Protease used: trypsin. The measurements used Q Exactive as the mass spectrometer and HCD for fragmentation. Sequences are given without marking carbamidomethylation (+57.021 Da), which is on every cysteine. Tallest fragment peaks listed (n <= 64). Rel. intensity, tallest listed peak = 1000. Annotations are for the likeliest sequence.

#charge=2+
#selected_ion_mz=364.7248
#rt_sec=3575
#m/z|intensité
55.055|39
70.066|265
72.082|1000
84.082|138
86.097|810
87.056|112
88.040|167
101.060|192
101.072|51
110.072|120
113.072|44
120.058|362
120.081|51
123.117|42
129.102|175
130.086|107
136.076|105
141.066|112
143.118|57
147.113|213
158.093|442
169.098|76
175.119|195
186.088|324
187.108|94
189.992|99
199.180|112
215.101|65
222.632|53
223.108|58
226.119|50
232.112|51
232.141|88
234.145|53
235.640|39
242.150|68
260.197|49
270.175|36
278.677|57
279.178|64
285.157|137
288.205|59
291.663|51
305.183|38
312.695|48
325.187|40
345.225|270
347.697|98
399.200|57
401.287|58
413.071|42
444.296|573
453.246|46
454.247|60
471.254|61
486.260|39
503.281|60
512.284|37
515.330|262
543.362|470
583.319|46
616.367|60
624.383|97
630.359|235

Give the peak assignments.
72.082 imm(V), 86.097 imm(L/I), 87.056 a1, 158.093 a2, 175.119 y1, 186.088 b2, 232.141 y2, 285.157 b3, 345.225 y3, 444.296 y4, 543.362 y5

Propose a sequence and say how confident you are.
NAVVLGR
Certainty: secure, 99%

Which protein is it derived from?
C-1-tetrahydrofolate synthase, mitochondrial (MIS1, P09440), residues 196 to 202.